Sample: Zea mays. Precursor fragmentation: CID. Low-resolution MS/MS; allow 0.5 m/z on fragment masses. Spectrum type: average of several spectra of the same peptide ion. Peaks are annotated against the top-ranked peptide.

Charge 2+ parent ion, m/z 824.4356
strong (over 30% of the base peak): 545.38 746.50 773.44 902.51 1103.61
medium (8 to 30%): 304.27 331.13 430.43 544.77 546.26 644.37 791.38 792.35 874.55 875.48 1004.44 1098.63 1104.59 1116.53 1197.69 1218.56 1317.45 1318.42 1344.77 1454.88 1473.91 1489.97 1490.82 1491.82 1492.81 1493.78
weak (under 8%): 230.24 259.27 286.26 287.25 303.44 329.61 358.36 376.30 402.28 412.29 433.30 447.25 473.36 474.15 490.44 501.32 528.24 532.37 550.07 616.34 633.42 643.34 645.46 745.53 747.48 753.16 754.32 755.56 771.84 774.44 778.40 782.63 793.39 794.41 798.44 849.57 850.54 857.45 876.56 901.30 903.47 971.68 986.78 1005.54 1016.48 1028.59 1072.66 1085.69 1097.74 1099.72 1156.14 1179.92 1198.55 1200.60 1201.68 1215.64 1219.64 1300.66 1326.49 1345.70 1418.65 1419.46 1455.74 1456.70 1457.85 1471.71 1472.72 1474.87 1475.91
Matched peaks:
ion	m/z
y(2)-H2O	286.26
y(2)-NH3	287.25
y(2)	304.27
b(1)	331.13
a(2)	402.28
b(2)-H2O	412.29
b(2)	430.43
y(3)	433.30
y(4)	532.37
b(3)	545.38
b(3) isotope	546.26
y(5)	633.42
b(4)	644.37
b(4) isotope	645.46
a(5)	745.53
y(6)	746.50
y(6) isotope	747.48
b(5)-H2O	755.56
b(5)	773.44
b(5) isotope	774.44
y(7)-H2O	857.45
a(6)	874.55
y(7)	875.48
y(7) isotope	876.56
b(6)	902.51
b(6) isotope	903.47
y(8)	1004.44
y(8) isotope	1005.54
y(9)-H2O	1085.69
b(8)-H2O	1098.63
b(8)-H2O isotope	1099.72
y(9)	1103.61
y(9) isotope	1104.59
b(8)	1116.53
b(9)-H2O	1197.69
b(9)-H2O isotope	1198.55
y(10)-H2O	1200.60
y(10)-NH3	1201.68
b(9)	1215.64
y(10)	1218.56
y(10) isotope	1219.64
y(11)-NH3	1300.66
y(11)	1317.45
y(11) isotope	1318.42
b(10)	1344.77
b(10) isotope	1345.70
b(11)	1473.91
b(11) isotope	1474.87
What it could be: {"[TMT6plex]-TVDVEELTVEER": "confident"}
Modified residues: a TMT 6/10/11-plex tag on the N-terminus; Order not fixed by the main ion series: none